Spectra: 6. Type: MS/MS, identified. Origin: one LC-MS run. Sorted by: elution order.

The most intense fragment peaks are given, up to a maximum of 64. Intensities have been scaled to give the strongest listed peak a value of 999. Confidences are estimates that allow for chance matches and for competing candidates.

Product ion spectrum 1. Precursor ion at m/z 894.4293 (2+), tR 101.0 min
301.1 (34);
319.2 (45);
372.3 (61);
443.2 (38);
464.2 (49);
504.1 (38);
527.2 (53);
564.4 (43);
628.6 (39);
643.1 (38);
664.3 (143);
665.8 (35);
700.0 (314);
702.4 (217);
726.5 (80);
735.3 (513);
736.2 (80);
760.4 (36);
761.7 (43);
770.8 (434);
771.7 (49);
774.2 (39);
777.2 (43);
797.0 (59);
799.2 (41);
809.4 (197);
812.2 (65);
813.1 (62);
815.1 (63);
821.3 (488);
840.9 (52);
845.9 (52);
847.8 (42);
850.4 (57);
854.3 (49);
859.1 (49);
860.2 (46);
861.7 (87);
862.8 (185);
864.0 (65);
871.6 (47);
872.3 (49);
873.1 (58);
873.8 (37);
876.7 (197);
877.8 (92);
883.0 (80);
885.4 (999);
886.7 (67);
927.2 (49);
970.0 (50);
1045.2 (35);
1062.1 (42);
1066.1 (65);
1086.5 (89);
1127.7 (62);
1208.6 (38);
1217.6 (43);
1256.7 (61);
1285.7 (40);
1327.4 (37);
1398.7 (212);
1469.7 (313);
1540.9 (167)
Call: [+229.1629]-DEDLPQEAEAAAATQ
Estimated confidence: 0.99
Annotated peaks: 301.1 (y3-H2O), 319.2 (y3), 443.2 (y5-H2O), 702.4 (b4), 885.4 (precursor-H2O 2+), 1086.5 (y11), 1127.7 (b8), 1256.7 (b9), 1398.7 (b11), 1469.7 (b12), 1540.9 (b13)

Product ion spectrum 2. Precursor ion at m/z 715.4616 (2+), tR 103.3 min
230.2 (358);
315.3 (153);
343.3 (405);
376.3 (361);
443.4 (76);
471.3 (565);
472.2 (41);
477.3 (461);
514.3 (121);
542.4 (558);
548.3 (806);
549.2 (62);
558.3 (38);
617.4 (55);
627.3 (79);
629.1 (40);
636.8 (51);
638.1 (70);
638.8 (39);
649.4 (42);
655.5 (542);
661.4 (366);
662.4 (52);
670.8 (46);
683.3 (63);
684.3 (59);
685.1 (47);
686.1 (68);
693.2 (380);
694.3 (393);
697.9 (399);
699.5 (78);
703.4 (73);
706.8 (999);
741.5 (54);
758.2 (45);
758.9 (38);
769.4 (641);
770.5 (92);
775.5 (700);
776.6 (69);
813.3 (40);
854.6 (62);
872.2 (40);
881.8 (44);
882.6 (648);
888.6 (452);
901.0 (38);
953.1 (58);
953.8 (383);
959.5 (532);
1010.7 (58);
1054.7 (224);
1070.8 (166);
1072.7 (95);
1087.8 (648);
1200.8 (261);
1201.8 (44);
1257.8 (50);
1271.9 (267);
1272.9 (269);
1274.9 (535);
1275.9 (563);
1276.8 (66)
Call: [+229.1629]-LQALNIATK[+229.1629]
Estimated confidence: 0.99
Annotated peaks: 315.3 (a1), 343.3 (b1), 376.3 (y1), 443.4 (a2), 471.3 (b2), 472.2 (b2 isotope), 477.3 (y2), 514.3 (a3), 542.4 (b3), 548.3 (y3), 549.2 (y3 isotope), 655.5 (b4), 661.4 (y4), 662.4 (y4 isotope), 706.8 (precursor-H2O 2+), 741.5 (a5), 769.4 (b5), 770.5 (b5 isotope), 775.5 (y5), 776.6 (y5 isotope), 854.6 (a6), 882.6 (b6), 888.6 (y6), 953.8 (b7), 959.5 (y7), 1054.7 (b8), 1070.8 (y8-NH3), 1087.8 (y8)

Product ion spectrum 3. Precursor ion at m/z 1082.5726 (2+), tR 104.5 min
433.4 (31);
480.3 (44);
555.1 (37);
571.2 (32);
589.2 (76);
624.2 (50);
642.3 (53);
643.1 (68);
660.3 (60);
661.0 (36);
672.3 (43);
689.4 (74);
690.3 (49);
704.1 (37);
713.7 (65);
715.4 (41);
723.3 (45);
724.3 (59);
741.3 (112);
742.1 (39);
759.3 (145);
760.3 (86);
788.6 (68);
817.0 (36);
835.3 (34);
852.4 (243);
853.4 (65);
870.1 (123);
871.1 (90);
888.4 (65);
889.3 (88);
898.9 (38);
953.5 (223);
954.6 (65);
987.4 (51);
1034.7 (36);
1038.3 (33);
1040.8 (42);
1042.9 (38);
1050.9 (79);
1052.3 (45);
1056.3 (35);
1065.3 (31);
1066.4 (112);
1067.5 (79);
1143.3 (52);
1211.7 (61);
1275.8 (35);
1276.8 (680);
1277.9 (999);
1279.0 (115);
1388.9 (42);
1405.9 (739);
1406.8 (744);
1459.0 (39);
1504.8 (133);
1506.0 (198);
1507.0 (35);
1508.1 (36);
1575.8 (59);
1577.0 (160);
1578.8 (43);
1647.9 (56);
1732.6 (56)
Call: ADETTAAVEPILTYQQGK[+229.1629]
Estimated confidence: 0.99
Annotated peaks: 433.4 (y2), 571.2 (b6-H2O), 589.2 (b6), 642.3 (b7-H2O), 660.3 (b7), 672.3 (y4-NH3), 689.4 (y4), 741.3 (b8-H2O), 742.1 (b8-H2O isotope), 759.3 (b8), 760.3 (b8 isotope), 788.6 (y12 2+), 852.4 (y5), 853.4 (y5 isotope), 888.4 (b9), 953.5 (y6), 954.6 (y6 isotope), 1211.7 (b12), 1276.8 (y9), 1405.9 (y10), 1406.8 (y10 isotope), 1504.8 (y11)

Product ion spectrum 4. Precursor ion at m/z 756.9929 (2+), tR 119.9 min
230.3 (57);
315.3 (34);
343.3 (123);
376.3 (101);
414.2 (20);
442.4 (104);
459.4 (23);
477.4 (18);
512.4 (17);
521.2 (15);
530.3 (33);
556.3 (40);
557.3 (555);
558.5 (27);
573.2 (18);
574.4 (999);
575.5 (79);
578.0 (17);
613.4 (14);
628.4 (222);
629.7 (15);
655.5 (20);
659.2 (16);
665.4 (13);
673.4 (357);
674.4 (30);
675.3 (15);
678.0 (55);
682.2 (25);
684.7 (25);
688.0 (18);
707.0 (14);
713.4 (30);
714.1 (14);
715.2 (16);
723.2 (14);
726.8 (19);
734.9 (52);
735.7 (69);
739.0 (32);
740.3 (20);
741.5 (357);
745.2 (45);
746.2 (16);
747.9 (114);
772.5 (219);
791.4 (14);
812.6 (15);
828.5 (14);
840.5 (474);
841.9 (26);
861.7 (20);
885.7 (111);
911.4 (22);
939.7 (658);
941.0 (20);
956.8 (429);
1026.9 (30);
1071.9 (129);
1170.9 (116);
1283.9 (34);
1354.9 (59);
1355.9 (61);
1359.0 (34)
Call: [+229.1629]-LVN[+0.9840]AIVVPTK[+229.1629]
Estimated confidence: 0.99
Annotated peaks: 315.3 (a1), 343.3 (b1), 376.3 (y1), 442.4 (b2), 459.4 (y2-H2O), 477.4 (y2), 557.3 (b3), 558.5 (b3 isotope), 574.4 (y3), 575.5 (y3 isotope), 628.4 (b4), 673.4 (y4), 674.4 (y4 isotope), 713.4 (a5), 741.5 (b5), 747.9 (precursor-H2O 2+), 772.5 (y5), 840.5 (b6), 885.7 (y6), 939.7 (b7), 956.8 (y7), 1071.9 (y8), 1170.9 (y9)

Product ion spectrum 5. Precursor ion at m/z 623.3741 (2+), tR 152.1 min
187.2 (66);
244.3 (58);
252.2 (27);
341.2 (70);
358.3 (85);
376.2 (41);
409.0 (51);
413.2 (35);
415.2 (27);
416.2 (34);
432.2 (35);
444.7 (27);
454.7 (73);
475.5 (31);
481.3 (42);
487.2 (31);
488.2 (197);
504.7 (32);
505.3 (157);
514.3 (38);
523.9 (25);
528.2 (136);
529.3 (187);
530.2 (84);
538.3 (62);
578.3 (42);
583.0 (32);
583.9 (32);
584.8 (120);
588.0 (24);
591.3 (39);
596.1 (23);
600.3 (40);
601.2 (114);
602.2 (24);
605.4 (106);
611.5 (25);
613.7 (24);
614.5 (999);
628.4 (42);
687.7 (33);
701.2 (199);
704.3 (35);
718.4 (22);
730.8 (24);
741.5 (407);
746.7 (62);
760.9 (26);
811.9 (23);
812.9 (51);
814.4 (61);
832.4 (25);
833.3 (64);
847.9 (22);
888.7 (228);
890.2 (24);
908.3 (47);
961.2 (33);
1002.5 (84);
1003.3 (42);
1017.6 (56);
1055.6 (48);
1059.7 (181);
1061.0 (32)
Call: [+229.1629]-SVLVLFNGPA
Estimated confidence: 0.99
Annotated peaks: 187.2 (y2), 244.3 (y3), 341.2 (y4-NH3), 358.3 (y4), 416.2 (b2), 488.2 (y5-NH3), 505.3 (y5), 529.3 (b3), 530.2 (b3 isotope), 614.5 (precursor-H2O 2+), 628.4 (b4), 741.5 (b5), 888.7 (b6), 1002.5 (b7), 1059.7 (b8)

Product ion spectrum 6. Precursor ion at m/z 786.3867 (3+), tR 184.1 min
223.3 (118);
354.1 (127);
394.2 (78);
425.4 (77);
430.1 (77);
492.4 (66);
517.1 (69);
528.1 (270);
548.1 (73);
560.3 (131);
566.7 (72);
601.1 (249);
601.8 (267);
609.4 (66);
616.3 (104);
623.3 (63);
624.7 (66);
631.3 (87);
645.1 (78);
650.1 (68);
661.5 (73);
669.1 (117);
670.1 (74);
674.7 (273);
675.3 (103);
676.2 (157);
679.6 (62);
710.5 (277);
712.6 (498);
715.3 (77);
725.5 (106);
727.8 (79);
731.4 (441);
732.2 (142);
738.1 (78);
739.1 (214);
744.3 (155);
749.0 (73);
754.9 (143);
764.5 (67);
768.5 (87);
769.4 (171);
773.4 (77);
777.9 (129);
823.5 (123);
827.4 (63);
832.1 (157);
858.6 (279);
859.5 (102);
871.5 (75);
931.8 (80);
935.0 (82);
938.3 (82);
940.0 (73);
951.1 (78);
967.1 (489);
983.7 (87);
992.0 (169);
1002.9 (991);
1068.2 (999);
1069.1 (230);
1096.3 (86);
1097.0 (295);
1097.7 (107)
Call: [+229.1629]-GDDVPAAQAFFAGVSAQAAMGF
Estimated confidence: 0.90
Annotated peaks: 223.3 (y2), 354.1 (y3), 517.1 (b3), 616.3 (b4), 675.3 (b11 2+), 710.5 (b12 2+), 739.1 (b13 2+), 832.1 (b15 2+), 858.6 (b16-H2O 2+), 931.8 (b17 2+), 938.3 (y10), 967.1 (b18 2+), 1002.9 (b19 2+), 1068.2 (b20 2+), 1097.0 (b21 2+)

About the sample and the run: Source organism: Paratrimastix pyriformis. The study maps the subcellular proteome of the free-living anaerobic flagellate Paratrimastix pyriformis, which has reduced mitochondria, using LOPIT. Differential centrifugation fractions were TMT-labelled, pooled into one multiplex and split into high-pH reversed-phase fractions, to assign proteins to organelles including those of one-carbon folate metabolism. Recorded for this sample: material: cells; tmt channels: differential centrifugation subcellular fractions (LOPIT). Protein cleavage by trypsin. Recorded with CID fragmentation (instrument: Orbitrap Fusion). Fragment tolerance: 0.5 m/z.